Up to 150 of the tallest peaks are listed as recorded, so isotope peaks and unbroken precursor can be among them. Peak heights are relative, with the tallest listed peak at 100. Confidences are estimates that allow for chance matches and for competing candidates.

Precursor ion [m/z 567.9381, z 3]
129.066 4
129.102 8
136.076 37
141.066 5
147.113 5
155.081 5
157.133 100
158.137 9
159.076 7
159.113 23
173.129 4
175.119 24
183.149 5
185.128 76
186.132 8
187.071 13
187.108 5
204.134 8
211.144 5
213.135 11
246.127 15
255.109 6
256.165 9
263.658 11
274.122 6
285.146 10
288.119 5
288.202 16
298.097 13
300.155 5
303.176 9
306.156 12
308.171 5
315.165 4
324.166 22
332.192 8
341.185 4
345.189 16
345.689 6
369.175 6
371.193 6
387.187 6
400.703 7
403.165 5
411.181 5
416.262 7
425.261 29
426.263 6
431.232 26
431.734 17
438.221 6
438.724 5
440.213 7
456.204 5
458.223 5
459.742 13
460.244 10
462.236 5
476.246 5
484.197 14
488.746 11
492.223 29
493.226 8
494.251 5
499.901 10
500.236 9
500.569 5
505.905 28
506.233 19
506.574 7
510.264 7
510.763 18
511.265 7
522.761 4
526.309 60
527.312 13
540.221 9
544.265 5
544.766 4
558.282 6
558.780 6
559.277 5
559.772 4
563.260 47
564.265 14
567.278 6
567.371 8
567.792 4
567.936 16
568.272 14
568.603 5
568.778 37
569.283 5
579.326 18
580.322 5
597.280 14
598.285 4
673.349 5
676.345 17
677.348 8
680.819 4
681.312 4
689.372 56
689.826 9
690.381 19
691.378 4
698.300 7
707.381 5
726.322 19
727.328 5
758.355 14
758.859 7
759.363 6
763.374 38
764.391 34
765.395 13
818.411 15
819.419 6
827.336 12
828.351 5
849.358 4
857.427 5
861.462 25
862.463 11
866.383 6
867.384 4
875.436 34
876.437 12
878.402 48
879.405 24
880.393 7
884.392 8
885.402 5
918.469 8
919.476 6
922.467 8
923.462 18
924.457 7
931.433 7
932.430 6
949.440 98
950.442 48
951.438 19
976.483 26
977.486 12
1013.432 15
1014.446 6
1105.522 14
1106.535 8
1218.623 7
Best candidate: SVHC[Carbamidomethyl]LETGEYTHIR [0.99]
Modifications: carbamidomethylation on C4 | Monoisotopic mass: 1700.7941 Da | Precursor mass error: -0.9 ppm | Explained intensity: 38% | Backbone bonds with an ion: 12 of 13 | Protein match: THO complex subunit 2 (THOC2, Q8NI27) | Residues whose order the peaks leave open: S1-V2
Marked peaks: 175.119 is y(1), 288.202 is y(2), 425.261 is y(3), 213.135 is y(3)^2, 526.309 is y(4), 263.658 is y(4)^2, 689.372 is y(5), 345.189 is y(5)^2, 818.411 is y(6), 875.436 is y(7), 438.221 is y(7)^2, 976.483 is y(8), 488.746 is y(8)^2, 1105.522 is y(9), 689.826 is y(11)^2, 758.355 is y(12)^2, 505.905 is y(12)^3, 187.108 is b(2), 324.166 is b(3), 484.197 is b(4), 597.280 is b(5), 726.322 is b(6), 884.392 is b(8), 1013.432 is b(9), 400.703 is y(6)-H2O^2, 857.427 is y(7)-H2O, 544.265 is y(9)-H2O^2, 680.819 is y(11)-H2O^2, 681.312 is y(11)-NH3^2, 306.156 is b(3)-H2O, 866.383 is b(8)-H2O, 159.113 is a(2), 456.204 is a(4), 569.283 is a(5), 567.936 is prec^3, 288.119 is internal ETG, 403.165 is internal C[Carbamidomethyl]LE, 411.181 is internal HC[Carbamidomethyl]L, 540.221 is internal HC[Carbamidomethyl]LE, 136.076 is immonium Y, 345.689 is y(5)^2+i, 426.263 is y(3)+i, 438.724 is y(7)^2+i, 527.312 is y(4)+i, 544.766 is y(9)-H2O^2+i, 568.272 is prec^3+i, 568.603 is prec^3+2i, 598.285 is b(5)+i, 690.381 is y(5)+i, 691.378 is y(5)+2i, 727.328 is b(6)+i, 758.859 is y(12)^2+i, 759.363 is y(12)^2+2i, 819.419 is y(6)+i, 867.384 is b(8)-H2O+i, 876.437 is y(7)+i, 885.402 is b(8)+i, 977.486 is y(8)+i

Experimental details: Sample source (organism): Homo sapiens. Recorded for this sample: run type: fraction series; strain: Hep3B; material: cells; health: hepatocellular carcinoma; method: Q Exactive, data-dependent LC-MS/MS; fraction: fraction 24. The fragmentation method was HCD.